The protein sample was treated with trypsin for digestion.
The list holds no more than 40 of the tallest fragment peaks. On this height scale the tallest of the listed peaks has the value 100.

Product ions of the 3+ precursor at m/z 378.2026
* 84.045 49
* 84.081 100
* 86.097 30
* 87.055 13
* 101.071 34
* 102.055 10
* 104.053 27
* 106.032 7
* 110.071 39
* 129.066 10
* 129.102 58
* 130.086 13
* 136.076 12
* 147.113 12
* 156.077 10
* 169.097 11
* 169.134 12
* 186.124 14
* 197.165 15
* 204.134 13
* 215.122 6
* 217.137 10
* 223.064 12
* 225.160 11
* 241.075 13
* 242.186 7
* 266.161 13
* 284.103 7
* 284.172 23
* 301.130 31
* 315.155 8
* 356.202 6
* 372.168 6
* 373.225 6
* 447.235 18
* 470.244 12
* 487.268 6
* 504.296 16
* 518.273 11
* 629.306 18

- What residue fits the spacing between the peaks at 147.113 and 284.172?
  Difference 137.059, in line with histidine (H) (residue mass 137.059).

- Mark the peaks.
  84.045 → imm Q-NH3
84.081 → imm K-NH3
86.097 → imm L/I
87.055 → imm N
101.071 → imm Q
104.053 → imm M
110.071 → imm H
129.102 → y1-H2O
130.086 → y1-NH3
136.076 → imm Y
147.113 → y1
225.160 → b2-NH3
242.186 → b2
266.161 → y2-H2O
284.172 → y2
315.155 → y5-NH3(2+)
356.202 → b3-NH3
372.168 → int. AYH
373.225 → b3
447.235 → y3
470.244 → b4-NH3
487.268 → b4
518.273 → y4
629.306 → y5-NH3

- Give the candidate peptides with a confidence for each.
  KIMNQAYHK
Chance of being right: 0.99